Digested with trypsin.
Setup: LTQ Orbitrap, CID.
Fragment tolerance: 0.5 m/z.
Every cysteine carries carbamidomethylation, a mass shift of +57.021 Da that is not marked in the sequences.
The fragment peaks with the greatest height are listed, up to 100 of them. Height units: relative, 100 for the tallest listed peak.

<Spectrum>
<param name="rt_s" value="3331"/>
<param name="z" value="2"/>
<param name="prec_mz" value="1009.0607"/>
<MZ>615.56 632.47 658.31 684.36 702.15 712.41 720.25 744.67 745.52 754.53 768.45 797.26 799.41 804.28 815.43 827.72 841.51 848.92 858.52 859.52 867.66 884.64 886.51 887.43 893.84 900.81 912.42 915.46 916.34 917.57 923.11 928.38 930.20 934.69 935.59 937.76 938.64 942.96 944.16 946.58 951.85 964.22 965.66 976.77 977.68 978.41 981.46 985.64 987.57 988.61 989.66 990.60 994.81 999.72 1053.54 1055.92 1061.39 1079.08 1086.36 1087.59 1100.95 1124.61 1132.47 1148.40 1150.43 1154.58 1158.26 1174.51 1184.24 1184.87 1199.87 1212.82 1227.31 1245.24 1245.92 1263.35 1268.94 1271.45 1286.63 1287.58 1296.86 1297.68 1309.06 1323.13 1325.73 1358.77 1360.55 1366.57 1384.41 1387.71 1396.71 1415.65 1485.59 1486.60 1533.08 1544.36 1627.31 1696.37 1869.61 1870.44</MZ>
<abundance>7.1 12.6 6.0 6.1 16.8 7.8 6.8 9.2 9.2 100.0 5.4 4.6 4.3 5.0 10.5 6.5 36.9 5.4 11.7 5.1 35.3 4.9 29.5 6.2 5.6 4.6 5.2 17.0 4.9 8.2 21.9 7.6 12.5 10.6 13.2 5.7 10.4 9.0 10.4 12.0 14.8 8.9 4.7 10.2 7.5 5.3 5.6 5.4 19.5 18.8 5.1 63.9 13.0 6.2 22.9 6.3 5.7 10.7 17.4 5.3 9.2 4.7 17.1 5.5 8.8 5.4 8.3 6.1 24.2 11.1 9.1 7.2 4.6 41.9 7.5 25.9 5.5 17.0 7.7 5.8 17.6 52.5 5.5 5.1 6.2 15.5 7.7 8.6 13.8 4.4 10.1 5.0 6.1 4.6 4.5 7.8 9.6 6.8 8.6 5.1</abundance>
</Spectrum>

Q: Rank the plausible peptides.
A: ATYPSTVLMDAIPALVAGVK (99%)

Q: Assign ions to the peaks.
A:
y8	754.53
y13	1297.68
y17++	841.51
y9	867.66
y11	1053.54
y18++	923.11
b11-H2O	1132.47
b7-H2O	702.15
b9-H2O	946.58
b8-H2O	815.43
y10	938.64
y14	1396.71
b9	964.22
b11	1150.43
b13	1360.55
b7	720.25
b10-H2O	1061.39

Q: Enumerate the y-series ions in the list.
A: y8, y9, y10, y11, y13, y14, y17 and y18.

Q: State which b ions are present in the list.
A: b7, b9, b11 and b13.